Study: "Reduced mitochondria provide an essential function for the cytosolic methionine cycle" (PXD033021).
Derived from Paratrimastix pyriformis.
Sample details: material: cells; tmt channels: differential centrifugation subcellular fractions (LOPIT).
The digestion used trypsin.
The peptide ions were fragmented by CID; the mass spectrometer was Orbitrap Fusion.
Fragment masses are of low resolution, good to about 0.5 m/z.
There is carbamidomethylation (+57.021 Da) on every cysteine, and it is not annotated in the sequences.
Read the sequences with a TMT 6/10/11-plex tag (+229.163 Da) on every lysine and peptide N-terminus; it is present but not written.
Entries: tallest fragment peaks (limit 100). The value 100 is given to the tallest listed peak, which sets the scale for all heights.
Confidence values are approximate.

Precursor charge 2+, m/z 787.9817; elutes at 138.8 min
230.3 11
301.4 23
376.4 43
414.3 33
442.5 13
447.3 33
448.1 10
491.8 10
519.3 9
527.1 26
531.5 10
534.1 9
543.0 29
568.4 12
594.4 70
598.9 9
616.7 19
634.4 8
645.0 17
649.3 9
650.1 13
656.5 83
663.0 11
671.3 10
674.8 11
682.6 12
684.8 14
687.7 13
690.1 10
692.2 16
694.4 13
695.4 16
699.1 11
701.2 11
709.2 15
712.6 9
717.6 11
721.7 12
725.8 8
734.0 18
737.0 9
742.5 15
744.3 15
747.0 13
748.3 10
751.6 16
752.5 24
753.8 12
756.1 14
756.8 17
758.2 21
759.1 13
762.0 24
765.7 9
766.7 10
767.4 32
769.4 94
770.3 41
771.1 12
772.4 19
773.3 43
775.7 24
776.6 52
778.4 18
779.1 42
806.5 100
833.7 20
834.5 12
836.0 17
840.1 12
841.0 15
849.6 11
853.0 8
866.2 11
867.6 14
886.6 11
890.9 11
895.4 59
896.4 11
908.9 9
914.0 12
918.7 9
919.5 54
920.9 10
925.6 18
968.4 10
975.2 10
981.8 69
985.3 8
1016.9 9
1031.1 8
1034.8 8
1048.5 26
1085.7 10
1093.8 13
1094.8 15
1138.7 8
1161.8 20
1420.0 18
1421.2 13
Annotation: 376.4 (y1 +K) | 447.3 (y2 +A) | 594.4 (y3 +F) | 806.5 (y5 +PD) | 919.5 (y6 +L) | 1048.5 (y7 +E) | 1161.8 (y8 +L) | 301.4 (b1 +A) | 414.3 (b2 +L) | 656.5 (b4 +LE) | 769.4 (b5 +L) | 981.8 (b7 +PD) | 751.6 (b5-H2O) | 779.1 (parent-H2O^2) | 448.1 (y2 13C) | 770.3 (b5 13C)
First choice: ALLELPDFAK
Match confidence: 99%
PTMs: only the fixed ones
Chemical formula: C69[13C]8H125N13[15N]2O19
Calculated mass: 1573.9485 Da
Backbone bonds with an ion: 8 of 9
Peptide ends: one end was not made by the enzyme
Order not shown by the fragments: P6-D7